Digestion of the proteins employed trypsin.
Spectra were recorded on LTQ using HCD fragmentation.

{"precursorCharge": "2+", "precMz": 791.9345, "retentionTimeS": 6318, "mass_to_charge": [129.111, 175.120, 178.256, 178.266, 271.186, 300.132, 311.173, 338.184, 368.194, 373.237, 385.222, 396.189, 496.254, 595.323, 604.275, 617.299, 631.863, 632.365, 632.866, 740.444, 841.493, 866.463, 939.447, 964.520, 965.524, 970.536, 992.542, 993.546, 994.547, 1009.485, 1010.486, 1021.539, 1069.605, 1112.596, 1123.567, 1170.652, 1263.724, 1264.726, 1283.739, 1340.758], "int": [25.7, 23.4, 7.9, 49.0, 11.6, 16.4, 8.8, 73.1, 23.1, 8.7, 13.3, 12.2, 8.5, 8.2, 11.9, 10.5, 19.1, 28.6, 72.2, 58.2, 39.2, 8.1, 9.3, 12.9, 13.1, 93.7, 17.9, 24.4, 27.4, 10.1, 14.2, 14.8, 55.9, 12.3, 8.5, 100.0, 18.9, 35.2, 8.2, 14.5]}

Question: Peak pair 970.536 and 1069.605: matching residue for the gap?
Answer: gap=99.069; residue=valine (V); residue mass=99.068

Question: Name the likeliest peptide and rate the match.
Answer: GGQGLTVETPAAAAAIR
Confidence: 0.99

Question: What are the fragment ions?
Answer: 175.120 y1, 740.444 y8, 841.493 y9, 970.536 y10, 1069.605 y11, 1170.652 y12, 1283.739 y13, 1340.758 y14, 300.132 b4, 396.189 b5-NH3, 496.254 b6-H2O, 595.323 b7-H2O, 311.173 int. PAAA

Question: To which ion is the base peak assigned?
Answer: Peak at m/z 1170.652, assigned y12: the last 12 residues (TVETPAAAAAIR), charge 1+.

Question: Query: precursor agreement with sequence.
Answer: Expected m/z 791.9310; deviation +4.4 ppm.

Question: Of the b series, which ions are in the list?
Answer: b4.

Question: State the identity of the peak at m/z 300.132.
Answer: m/z 300.132 is due to b4, that is, the first 4 residues (GGQG), charge 1+.